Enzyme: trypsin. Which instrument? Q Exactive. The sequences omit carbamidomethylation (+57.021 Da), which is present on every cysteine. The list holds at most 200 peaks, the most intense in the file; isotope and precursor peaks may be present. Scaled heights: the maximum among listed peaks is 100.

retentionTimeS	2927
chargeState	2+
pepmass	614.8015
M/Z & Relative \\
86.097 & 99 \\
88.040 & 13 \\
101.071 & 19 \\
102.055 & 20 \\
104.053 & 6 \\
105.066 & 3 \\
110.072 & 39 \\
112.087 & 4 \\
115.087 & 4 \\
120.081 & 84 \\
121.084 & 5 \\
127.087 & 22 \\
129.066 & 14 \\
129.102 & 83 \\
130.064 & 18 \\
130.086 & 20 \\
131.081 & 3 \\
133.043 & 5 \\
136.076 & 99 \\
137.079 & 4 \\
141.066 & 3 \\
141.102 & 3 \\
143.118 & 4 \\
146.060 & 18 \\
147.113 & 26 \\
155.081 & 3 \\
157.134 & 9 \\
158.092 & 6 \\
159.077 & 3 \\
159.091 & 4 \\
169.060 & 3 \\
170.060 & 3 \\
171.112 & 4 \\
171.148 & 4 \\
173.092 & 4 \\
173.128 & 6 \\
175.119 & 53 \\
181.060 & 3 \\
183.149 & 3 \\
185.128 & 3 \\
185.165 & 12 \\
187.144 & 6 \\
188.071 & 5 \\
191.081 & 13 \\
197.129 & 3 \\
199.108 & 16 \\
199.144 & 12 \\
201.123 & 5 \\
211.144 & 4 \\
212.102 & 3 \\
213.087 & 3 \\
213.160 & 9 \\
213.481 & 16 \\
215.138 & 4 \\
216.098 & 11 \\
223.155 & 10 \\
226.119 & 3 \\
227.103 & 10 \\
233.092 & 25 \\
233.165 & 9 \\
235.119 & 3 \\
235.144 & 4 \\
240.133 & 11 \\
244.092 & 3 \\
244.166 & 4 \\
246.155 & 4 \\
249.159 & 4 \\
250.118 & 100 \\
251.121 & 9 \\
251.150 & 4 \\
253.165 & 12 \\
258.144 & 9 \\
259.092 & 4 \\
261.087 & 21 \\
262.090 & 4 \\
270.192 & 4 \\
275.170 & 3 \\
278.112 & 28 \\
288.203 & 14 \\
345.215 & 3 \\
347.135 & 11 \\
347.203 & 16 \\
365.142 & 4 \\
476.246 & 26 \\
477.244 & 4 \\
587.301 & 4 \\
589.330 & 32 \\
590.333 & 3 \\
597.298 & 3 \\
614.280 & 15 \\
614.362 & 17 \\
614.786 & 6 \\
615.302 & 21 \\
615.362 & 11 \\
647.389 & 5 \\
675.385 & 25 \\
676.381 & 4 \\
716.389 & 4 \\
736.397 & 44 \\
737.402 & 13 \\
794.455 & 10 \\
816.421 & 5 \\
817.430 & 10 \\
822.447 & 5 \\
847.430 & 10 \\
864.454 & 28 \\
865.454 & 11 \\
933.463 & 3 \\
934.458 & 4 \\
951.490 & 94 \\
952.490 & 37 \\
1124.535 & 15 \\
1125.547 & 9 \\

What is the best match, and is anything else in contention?
* NYSQFIETAR 0.99

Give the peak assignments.
86.097: Imm-L/I, 101.071: Imm-Q, 102.055: Imm-E, 112.087: Imm-R-NH3, 120.081: Imm-F, 121.084: Imm-F 13C, 136.076: Imm-Y, 137.079: Imm-Y 13C, 155.081: TA-H2O internal, 158.092: y1-NH3, 173.092: TA internal, 175.119: y1, 216.098: SQ internal, 246.155: y2, 250.118: a2, 251.121: a2 13C, 261.087: b2-NH3, 262.090: b2-NH3 13C, 278.112: b2, 347.135: b3-H2O, 347.203: y3, 365.142: b3, 476.246: y4, 589.330: y5, 590.333: y5 13C, 736.397: y6, 737.402: y6 13C, 847.430: y7-NH3, 864.454: y7, 865.454: y7 13C, 934.458: y8-NH3, 951.490: y8, 952.490: y8 13C

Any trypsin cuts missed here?
No missed cleavages.

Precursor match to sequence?
Computed m/z 614.8015, giving 0.0 ppm error.

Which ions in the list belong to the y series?
y1, y2, y3, y4, y5, y6, y7 and y8.

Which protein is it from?
Exocyst complex component 8 (DPMN_123023, A0A9D4GQI3), residues 57 to 66.